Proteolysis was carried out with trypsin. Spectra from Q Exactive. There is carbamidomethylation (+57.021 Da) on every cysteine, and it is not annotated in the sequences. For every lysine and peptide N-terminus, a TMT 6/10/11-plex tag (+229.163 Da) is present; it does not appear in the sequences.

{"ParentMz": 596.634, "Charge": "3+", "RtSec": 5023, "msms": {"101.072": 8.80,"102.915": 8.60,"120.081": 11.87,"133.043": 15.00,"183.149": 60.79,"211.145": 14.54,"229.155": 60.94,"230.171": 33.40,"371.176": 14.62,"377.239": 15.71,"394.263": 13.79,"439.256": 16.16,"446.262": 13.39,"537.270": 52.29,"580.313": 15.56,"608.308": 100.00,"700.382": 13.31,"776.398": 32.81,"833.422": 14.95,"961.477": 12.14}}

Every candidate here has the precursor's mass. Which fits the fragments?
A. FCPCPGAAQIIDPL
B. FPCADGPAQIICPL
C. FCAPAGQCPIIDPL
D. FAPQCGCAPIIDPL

C fits best.

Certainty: very high, 99%
Explained peaks: 229.155 -> y2 | 377.239 -> b1 | 537.270 -> b2 | 608.308 -> b3 | 776.398 -> b5 | 833.422 -> b6 | 961.477 -> b7 | 211.145 -> y2-H2O | 439.256 -> y4-H2O | 580.313 -> a3 | 371.176 -> int CPI | 101.072 -> Q immonium | 120.081 -> F immonium | 133.043 -> C(cam) immonium | 230.171 -> whole tag